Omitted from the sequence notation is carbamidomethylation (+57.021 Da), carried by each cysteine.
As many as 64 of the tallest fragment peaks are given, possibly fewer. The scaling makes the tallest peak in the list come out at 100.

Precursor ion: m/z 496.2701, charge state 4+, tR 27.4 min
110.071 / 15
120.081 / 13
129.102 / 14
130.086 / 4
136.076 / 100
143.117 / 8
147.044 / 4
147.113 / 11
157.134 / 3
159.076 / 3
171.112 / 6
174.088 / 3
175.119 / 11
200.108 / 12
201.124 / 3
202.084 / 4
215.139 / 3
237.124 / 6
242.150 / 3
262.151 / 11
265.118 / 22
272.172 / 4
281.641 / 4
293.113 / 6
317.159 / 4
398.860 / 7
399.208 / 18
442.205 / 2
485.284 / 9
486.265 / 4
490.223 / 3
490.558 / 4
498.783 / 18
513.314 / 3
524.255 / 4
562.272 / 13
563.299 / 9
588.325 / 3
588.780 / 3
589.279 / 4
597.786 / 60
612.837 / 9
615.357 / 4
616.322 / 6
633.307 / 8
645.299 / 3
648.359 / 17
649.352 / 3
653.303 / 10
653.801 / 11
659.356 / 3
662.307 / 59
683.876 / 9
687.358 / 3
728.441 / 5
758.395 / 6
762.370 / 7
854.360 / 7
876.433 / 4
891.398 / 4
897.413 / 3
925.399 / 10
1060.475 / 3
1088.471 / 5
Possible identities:
1. IRSQMAAVEPERTPLQR | 0.99
Chemical formula: C83H144N28O26S
Backbone bonds with an ion: 8 of 16
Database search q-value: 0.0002
Observed mass: 1981.051 Da
Order not fixed by the main ion series: I1-Q4, P10-T13, P14-Q16
Marked peaks: 175.119 is y_1, 485.284 is b_4, 498.783 is y_8^2, 513.314 is y_4, 563.299 is y_9^2, 588.325 is a_5, 612.837 is y_10^2, 616.322 is b_5, 648.359 is y_11^2, 683.876 is y_12^2, 687.358 is b_6, 758.395 is b_7

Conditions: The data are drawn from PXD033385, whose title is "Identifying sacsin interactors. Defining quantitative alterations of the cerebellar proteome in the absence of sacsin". Species in the dataset: Homo sapiens and Mus musculus. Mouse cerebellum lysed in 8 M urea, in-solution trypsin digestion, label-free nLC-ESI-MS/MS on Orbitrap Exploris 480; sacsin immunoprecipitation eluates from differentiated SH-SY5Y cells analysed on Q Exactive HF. The protein sample was treated with trypsin for digestion. The spectra were recorded with HCD fragmentation.